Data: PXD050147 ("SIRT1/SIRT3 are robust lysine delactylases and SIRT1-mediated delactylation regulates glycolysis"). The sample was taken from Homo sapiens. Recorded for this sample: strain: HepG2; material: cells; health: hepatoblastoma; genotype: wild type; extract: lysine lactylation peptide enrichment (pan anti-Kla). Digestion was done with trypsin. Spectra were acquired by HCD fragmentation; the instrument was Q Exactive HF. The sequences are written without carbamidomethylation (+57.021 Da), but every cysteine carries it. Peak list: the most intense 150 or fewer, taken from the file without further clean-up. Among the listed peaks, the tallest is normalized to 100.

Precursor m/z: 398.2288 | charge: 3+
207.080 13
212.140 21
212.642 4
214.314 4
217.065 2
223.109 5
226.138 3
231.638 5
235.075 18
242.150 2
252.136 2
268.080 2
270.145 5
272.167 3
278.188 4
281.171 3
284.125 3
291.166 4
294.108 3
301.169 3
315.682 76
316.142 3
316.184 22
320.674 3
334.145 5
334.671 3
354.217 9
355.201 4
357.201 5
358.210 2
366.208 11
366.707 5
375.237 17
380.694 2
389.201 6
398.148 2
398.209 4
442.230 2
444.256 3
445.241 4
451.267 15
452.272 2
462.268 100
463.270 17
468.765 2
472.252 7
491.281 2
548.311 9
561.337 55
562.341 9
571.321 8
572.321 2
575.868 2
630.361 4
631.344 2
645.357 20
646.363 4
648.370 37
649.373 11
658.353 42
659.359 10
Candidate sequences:
- AGKPPPPGK[Lactyl]SGK	40%
Neutral mass: 1191.665 Da
Peak annotations: 291.166 (y3+); 491.281 (y4+); 645.357 (y6+); 468.765 (y9++); 354.217 (b4+); 451.267 (b5+); 226.138 (b5++); 548.311 (b6+); 452.272 (b5+ 13C); 646.363 (y6+ 13C)